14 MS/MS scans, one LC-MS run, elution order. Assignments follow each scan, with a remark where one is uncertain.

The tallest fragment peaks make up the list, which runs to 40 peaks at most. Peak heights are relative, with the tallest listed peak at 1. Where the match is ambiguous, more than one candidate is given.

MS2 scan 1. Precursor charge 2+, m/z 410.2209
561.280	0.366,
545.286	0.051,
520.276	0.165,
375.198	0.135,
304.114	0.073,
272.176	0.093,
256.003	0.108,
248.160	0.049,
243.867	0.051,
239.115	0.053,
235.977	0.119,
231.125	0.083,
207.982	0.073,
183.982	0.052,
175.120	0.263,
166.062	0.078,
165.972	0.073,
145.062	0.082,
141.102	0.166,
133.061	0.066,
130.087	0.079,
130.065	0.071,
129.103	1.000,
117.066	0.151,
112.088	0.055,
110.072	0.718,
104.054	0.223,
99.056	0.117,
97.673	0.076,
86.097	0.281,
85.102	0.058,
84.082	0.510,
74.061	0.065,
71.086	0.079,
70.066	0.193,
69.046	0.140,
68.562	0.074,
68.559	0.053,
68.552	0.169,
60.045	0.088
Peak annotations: -
Interpretation: unassigned

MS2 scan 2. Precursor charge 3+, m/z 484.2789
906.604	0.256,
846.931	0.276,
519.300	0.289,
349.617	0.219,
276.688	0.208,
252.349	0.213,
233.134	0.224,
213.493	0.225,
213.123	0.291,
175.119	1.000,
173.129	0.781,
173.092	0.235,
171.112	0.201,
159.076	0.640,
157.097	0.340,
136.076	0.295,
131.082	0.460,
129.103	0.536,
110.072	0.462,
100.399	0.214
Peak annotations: -
Interpretation: no reliable match

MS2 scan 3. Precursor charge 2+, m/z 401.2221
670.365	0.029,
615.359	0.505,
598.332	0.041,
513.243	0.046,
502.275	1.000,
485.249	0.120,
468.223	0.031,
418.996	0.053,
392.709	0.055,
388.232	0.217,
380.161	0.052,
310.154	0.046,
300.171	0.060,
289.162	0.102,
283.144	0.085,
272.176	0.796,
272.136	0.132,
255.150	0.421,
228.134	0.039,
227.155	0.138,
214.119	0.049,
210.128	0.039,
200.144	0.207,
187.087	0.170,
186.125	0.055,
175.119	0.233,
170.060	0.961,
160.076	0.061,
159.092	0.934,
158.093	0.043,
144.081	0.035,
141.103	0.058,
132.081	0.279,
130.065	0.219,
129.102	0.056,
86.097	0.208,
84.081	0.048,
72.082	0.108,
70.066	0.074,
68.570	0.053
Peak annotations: -
Interpretation: not identified

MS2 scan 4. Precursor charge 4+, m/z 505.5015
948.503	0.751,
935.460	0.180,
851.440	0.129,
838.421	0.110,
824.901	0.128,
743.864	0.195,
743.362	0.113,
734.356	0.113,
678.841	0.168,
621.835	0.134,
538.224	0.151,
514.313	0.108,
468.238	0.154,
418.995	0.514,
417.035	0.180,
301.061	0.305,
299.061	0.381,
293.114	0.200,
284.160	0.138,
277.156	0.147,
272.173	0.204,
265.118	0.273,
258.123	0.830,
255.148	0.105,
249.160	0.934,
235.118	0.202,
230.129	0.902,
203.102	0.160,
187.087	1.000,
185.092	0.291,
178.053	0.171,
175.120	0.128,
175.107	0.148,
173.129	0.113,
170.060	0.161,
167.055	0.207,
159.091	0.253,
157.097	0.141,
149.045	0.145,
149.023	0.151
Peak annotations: 175.120 [y1 +R]; 272.173 [y2 +P]; 514.313 [y4 +KN]; 851.440 [y7 +HAE]; 948.503 [y8 +P]; 678.841 [y12(2+)]; 743.362 [y13(2+) +E]; 824.901 [y14(2+) +Y]; 258.123 [b2 +AW]; 255.148 [y2-NH3]; 734.356 [y13-H2O(2+)]; 230.129 [a2]; 159.091 [immonium W]; 743.864 [y13(2+)+i]
Interpretation: AWLYEDGVHPHAEKNPR
Assignment confidence: 90%

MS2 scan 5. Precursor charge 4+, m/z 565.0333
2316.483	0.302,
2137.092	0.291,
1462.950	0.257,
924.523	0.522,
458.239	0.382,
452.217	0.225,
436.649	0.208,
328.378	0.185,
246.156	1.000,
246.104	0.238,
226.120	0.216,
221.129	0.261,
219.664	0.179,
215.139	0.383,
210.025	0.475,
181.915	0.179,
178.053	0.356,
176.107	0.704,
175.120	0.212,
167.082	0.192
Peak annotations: -
Interpretation: no confident match

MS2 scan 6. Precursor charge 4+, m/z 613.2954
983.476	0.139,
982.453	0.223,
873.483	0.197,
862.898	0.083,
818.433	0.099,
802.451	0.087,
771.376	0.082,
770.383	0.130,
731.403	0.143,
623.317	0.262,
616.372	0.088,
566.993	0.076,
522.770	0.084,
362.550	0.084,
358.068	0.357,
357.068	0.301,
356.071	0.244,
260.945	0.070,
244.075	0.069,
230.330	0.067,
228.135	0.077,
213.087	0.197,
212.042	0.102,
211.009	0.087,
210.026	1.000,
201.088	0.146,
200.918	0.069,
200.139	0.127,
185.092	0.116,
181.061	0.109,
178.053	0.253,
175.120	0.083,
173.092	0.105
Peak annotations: -
Interpretation: none found

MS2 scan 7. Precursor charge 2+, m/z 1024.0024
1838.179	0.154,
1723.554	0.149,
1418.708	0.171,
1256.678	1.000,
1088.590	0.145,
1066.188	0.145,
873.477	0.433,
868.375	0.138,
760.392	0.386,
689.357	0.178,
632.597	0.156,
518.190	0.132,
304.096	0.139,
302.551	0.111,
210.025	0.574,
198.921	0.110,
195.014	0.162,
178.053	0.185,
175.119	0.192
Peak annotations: -
Interpretation: none found

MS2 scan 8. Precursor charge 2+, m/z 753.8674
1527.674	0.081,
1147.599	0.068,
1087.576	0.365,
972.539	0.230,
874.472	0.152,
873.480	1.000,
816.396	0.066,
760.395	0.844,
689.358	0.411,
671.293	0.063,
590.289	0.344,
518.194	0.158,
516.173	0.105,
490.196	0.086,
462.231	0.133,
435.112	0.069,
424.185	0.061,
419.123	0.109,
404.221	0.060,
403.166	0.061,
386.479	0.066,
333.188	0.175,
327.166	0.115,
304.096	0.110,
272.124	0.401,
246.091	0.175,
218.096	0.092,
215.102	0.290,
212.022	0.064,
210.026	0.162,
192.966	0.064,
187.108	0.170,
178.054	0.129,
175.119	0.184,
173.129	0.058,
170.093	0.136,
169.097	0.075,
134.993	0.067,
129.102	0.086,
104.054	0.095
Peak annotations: -
Interpretation: no peptide assigned

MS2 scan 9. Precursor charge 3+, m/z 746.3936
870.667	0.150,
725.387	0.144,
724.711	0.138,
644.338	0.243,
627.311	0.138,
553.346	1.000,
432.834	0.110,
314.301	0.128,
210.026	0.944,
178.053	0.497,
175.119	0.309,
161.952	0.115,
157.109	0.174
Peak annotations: 175.119 [y1 +R]; 553.346 [y5]; 725.387 [y7 +GD]; 644.338 [b6]; 157.109 [y1-H2O]; 627.311 [b6-NH3]
Interpretation: RLTSADMWRPNALGDAPPLR
Assignment confidence: 60%

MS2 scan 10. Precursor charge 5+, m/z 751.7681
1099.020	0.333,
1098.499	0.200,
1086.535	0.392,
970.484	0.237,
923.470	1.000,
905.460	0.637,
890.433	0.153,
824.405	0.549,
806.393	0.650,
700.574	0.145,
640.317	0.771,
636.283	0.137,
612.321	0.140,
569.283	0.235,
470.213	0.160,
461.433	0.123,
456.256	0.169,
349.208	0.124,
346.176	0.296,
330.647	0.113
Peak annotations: -
Interpretation: unidentified

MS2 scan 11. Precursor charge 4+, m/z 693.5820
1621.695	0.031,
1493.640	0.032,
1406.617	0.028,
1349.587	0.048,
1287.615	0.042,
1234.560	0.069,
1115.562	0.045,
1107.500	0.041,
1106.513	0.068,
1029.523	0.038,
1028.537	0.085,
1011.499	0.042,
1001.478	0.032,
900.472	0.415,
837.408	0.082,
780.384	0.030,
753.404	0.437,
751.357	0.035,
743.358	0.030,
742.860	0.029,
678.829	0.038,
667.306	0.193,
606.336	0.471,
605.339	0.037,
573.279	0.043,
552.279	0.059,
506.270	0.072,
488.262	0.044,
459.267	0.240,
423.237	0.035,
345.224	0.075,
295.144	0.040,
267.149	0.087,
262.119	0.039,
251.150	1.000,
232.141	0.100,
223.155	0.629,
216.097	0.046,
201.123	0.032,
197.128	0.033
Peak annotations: 232.141 [y2 +GR]; 345.224 [y3 +L]; 459.267 [y4 +N]; 606.336 [y5 +F]; 753.404 [y6 +F]; 900.472 [y7 +F]; 1028.537 [y8 +Q]; 1115.562 [y9 +S]; 251.150 [b2 +HL]; 506.270 [b5 +PGT]; 605.339 [b6 +V]; 573.279 [b12(2+)]; 678.829 [b14(2+) +PN]; 742.860 [b15(2+) +Q]; 1011.499 [y8-NH3]; 488.262 [b5-H2O]; 223.155 [a2]; 201.123 [int. TV]; 216.097 [int. SQ]; 262.119 [int. FN]; 267.149 [int. FF-CO]; 295.144 [int. FF]; 743.358 [b15(2+)+i]
Interpretation: HLPGTVGMAHSGPNQNGSQFFFNLGR via the M+1 peak
Assignment confidence: 90%

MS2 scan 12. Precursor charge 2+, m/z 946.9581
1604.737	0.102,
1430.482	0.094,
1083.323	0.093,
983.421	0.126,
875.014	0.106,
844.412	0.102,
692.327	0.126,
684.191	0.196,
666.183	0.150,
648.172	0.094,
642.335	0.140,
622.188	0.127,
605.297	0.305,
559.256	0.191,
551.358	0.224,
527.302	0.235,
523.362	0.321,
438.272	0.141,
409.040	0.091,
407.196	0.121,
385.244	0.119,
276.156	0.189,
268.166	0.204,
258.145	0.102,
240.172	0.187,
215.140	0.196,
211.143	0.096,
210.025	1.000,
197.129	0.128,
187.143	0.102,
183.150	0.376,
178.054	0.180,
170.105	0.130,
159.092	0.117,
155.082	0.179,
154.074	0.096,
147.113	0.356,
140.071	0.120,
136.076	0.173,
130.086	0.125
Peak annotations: -
Interpretation: no confident match

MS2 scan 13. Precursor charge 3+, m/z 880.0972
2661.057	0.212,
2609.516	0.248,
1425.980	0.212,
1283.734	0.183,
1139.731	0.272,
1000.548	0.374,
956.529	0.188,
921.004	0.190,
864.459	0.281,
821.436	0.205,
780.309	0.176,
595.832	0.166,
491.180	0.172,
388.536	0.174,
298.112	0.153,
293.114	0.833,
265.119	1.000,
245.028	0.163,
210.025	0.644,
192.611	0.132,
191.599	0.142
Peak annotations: 1139.731 [y10]; 864.459 [y15(2+)]; 921.004 [y16(2+) +L]; 956.529 [y17(2+) +A]; 293.114 [b2 +YE]; 491.180 [b4-H2O]; 265.119 [a2]
Interpretation: YETDMSALSPC[Carbamidomethyl]EDGILALEVLRR
Assignment confidence: 60%

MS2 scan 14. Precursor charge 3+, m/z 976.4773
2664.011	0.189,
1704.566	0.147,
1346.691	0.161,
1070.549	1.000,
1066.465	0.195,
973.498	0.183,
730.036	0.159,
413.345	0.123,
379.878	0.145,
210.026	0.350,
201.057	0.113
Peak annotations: 973.498 [y9]; 1070.549 [y10 +P]; 1346.691 [y12 +YL]
Interpretation: TGIQDLGHNWC[Carbamidomethyl]WLYLPGAEELAIDR
Assignment confidence: 60%

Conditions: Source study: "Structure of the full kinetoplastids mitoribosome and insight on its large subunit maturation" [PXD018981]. The study covers Leishmania tarentolae and Trypanosoma cruzi cruzi. Cryo-EM study of mitoribosomes purified from the kinetoplastid parasites Leishmania tarentolae and Trypanosoma cruzi. Proteomics of the purified mitoribosome samples identifies their protein composition. The two species are analysed separately, without a treatment comparison. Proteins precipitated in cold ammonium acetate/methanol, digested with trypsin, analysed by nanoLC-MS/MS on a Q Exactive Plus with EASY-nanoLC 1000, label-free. The digestion used trypsin.